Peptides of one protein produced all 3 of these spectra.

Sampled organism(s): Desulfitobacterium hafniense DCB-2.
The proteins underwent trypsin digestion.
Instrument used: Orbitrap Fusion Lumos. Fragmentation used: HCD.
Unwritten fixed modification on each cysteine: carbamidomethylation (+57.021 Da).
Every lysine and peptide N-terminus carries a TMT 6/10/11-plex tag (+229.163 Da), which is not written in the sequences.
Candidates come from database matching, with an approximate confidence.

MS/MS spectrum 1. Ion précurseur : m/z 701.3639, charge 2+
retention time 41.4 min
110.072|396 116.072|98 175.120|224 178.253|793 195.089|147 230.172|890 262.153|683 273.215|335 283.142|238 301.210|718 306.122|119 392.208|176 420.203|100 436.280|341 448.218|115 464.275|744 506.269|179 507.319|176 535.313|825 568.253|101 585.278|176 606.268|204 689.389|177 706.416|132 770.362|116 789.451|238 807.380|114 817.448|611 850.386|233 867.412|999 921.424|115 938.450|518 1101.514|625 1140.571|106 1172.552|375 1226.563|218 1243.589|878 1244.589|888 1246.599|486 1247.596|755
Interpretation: AYAPGQHGQ[Deamidated]SR (confidence 99%)
Annotated peaks: 867.412 is y8, 230.172 is tag ion, 535.313 is b3, 464.275 is b2, 301.210 is b1, 262.153 is y2, 1101.514 is y10, 817.448 is b6, 938.450 is y9, 110.072 is immonium H, 436.280 is a2, 273.215 is a1, 283.142 is internal PGQ, 789.451 is a6, 850.386 is y8-NH3, 175.120 is y1, 606.268 is internal PGQHGQ[Deamidated], 506.269 is b8²⁺, 689.389 is b5, 585.278 is y5, 507.319 is a3, 195.089 is internal HG, 770.362 is y7, 448.218 is y4, 921.424 is y9-NH3, 1140.571 is b9, 568.253 is y5-NH3, 420.203 is internal PGQH

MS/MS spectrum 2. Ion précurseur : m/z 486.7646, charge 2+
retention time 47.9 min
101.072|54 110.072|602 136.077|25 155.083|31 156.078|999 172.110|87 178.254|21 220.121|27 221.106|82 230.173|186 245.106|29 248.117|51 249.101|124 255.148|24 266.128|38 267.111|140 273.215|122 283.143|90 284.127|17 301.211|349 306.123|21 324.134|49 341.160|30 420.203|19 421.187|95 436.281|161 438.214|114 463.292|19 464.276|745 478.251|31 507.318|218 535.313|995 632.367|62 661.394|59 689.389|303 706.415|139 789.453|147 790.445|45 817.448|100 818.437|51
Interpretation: AYAPGQH (confidence 99%)
Annotated peaks: 156.078 is y1, 535.313 is b3, 464.276 is b2, 110.072 is immonium H, 301.211 is b1, 689.389 is b5, 507.318 is a3, 230.173 is tag ion, 436.281 is a2, 789.453 is a6, 267.111 is y2-NH3, 273.215 is a1, 438.214 is y4, 817.448 is b6, 421.187 is y4-NH3, 283.143 is internal PGQ, 632.367 is b4, 661.394 is a5, 101.072 is immonium Q, 324.134 is y3-NH3, 266.128 is y2-H2O, 478.251 is parent-NH3²⁺, 155.083 is internal PG, 341.160 is y3, 136.077 is immonium Y, 420.203 is y4-H2O

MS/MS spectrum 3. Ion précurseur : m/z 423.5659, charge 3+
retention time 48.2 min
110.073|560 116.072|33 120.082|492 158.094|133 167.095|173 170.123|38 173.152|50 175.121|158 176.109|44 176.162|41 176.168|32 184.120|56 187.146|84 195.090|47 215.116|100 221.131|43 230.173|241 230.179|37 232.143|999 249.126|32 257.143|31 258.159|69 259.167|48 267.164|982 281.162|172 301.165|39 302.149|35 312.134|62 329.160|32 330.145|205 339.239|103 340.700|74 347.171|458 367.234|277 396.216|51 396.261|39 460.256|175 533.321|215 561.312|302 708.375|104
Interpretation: HGHFTIN[Deamidated]GR (confidence 98%)
Annotated peaks: 232.143 is y2, 110.073 is immonium H, 120.082 is immonium F, 347.171 is y3, 561.312 is b3, 367.234 is b1, 230.173 is tag ion, 533.321 is a3, 330.145 is y3-NH3, 460.256 is y4, 167.095 is internal GH-CO, 281.162 is b3²⁺, 175.121 is y1, 158.094 is y1-NH3, 339.239 is a1, 215.116 is y2-NH3, 184.120 is b1²⁺, 396.216 is b5-H2O²⁺, 195.090 is internal GH, 221.131 is internal FT-CO, 396.261 is a2, 329.160 is y3-H2O, 249.126 is internal FT

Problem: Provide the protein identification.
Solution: Small ribosomal subunit protein uS4 (rpsD, B8G1Z3).

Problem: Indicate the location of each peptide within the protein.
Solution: AYAPGQH (37-43), AYAPGQHGQSR (37-47), HGHFTINGR (123-131).

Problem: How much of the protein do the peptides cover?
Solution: Coverage by residue: 20 of 208 (10%).